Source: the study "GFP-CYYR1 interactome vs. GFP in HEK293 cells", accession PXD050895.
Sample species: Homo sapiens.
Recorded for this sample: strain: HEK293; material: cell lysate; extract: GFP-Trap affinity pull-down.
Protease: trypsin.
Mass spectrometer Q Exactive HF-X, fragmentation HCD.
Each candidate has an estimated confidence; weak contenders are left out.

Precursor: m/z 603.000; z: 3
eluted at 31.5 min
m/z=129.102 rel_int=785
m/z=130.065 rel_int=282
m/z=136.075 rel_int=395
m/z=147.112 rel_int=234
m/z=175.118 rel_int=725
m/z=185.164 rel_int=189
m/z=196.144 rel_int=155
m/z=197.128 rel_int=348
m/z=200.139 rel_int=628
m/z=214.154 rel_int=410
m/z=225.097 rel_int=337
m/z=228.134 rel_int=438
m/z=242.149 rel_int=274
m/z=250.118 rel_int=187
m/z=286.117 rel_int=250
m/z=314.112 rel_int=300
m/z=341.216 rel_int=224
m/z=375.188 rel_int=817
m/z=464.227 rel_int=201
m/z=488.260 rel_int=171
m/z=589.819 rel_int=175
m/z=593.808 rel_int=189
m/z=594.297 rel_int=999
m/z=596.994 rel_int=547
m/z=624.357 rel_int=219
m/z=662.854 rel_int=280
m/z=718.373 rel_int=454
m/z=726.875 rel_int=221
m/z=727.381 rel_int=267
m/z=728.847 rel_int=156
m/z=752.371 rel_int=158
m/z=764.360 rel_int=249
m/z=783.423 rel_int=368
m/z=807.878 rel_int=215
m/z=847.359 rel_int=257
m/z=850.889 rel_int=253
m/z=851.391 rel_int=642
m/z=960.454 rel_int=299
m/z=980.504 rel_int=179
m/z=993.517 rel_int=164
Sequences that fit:
- QLLQEQESVKQAHLR | highly likely, 90%
Mods: none; Intensity explained: 29%; Bonds covered: 5 of 14; Organism: Homo sapiens; Observed mass: 1805.978 Da
Ion assignments: 175.118 is y1, 596.994 is prec-H2O 3+, 718.373 is y12-NH3 2+, 214.154 is a2, 783.423 is y13 2+, 662.854 is y11 2+, 242.149 is b2, 727.381 is y12 2+ iso1, 726.875 is y12 2+, 624.357 is y5, 589.819 is y10-NH3 2+